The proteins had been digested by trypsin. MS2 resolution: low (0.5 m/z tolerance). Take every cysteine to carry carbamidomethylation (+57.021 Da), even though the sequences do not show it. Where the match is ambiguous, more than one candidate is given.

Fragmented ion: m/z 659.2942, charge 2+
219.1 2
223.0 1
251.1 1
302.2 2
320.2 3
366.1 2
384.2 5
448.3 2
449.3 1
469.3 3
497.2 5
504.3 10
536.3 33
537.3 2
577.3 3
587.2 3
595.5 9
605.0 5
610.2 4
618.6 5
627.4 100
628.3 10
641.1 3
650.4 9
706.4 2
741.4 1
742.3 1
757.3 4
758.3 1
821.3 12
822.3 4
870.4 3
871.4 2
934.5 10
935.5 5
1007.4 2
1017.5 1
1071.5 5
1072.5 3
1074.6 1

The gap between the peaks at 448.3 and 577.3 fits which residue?
The step is 129.0; glutamate (E) has residue mass 129.0 and matches it.

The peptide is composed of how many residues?
A total of 11 residues.

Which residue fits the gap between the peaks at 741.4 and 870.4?
The two peaks differ by 129.0; this matches glutamate (E), residue mass 129.0.

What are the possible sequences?
M[+15.9949]VHIDEEM[+15.9949]GPK, 0.99

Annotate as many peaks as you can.
366.1 b3-H2O; 384.2 b3; 448.3 y4; 469.3 a4; 497.2 b4; 536.3 y9(2+); 577.3 y5; 650.4 parent-H2O(2+); 706.4 y6; 741.4 b6; 821.3 y7; 822.3 y7+i; 870.4 b7; 871.4 b7+i; 934.5 y8; 935.5 y8+i; 1017.5 b8; 1071.5 y9; 1072.5 y9+i